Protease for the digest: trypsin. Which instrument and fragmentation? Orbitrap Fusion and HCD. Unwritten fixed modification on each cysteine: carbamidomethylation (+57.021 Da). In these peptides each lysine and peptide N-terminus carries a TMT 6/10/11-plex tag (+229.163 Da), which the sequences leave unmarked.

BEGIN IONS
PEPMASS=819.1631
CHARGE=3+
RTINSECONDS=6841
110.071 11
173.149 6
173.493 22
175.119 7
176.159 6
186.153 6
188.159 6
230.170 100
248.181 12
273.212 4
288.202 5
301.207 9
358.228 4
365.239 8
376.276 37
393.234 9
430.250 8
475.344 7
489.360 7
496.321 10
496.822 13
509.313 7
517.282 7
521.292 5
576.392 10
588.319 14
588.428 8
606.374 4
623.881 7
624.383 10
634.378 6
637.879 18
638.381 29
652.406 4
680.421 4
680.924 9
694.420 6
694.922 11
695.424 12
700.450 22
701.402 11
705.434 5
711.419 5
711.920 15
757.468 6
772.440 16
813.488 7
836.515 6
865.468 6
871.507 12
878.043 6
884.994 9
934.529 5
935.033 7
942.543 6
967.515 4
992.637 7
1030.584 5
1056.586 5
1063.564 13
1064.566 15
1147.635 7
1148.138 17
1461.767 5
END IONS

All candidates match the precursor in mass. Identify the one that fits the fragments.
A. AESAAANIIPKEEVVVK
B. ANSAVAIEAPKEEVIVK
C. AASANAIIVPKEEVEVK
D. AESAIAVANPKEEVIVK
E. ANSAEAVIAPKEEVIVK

Option D.

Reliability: secure, 99%
Fragment annotation: {"whole tag": 230.170, "y1": 376.276, "y8^2": 700.450, "b6": 772.440, "b4": 588.319, "b7": 871.507, "b5": 701.402, "b1": 301.207, "b13^2": 884.994, "y3": 588.428, "b2": 430.250, "b3": 517.282, "y2": 475.344, "b14^2 isotope": 935.033, "parent-NH3^3": 813.488, "y9^2": 757.468, "y12^2": 878.043, "b8": 942.543, "b14^2": 934.529, "b9": 1056.586, "a1": 273.212}